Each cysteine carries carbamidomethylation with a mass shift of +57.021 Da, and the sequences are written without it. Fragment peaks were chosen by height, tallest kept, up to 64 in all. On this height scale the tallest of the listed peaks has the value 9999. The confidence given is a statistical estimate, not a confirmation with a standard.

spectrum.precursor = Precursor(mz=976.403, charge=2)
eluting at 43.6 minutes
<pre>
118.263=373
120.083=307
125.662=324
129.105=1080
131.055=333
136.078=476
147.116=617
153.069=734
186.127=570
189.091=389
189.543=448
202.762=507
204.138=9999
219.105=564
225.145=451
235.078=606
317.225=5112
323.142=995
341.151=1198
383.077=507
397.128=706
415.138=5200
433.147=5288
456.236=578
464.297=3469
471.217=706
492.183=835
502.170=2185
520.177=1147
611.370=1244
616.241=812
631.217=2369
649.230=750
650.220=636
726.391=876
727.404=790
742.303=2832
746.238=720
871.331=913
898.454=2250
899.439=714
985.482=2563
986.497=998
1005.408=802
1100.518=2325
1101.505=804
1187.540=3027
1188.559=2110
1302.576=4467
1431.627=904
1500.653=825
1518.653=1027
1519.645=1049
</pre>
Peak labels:
mz,ion
120.083,immonium F
726.391,y6
985.482,y9
1187.540,y11
1518.653,y14
1519.645,y14 iso1
Proposed peptides:
* QSSMSEDSDSGDDFFIGK	60%

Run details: The analysed material came from Homo sapiens. Digestion enzyme: trypsin. Fragmentation was carried out by HCD.